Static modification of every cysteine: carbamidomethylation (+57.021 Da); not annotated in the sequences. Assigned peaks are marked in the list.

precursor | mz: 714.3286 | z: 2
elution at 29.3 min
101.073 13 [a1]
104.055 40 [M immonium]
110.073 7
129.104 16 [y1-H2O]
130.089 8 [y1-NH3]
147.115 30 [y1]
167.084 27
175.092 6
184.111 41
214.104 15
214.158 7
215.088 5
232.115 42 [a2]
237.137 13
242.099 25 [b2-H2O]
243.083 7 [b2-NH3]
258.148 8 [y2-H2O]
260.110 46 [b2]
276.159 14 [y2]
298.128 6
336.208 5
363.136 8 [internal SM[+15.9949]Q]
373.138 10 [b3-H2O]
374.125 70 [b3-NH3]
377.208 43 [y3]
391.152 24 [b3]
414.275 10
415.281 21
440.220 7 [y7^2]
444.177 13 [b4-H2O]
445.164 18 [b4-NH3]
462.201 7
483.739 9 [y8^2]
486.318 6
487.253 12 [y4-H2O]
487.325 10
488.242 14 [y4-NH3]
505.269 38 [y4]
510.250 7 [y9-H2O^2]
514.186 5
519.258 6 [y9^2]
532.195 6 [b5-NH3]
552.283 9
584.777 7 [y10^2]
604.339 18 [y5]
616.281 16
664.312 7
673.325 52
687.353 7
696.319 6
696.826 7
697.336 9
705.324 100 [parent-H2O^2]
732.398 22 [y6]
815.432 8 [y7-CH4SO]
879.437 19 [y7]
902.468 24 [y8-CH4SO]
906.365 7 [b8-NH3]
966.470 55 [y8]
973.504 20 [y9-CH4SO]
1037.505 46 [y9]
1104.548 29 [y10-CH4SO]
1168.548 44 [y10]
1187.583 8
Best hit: QMMASM[+15.9949]QVQTEK [confident]
PTMs: oxidation on M6
Molecular formula: C56H98N16O21S3
Monoisotopic mass: 1426.6255 Da
Error: +12.0 ppm
Intensity explained: 75%
Bond coverage: 10 of 11
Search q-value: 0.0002
Protein: UPF0154 protein RAK27_05755 (RAK27_05755, A0AAW9JWY2)
Observed mass: 1426.643 Da

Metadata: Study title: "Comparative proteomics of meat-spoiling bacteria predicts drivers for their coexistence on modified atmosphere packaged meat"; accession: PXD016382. Sample details: material: bacterial cells; medium: meat simulation medium; time: exponential growth phase. The sample was digested using trypsin. Fragmentation: HCD; instrument: Q Exactive HF-X.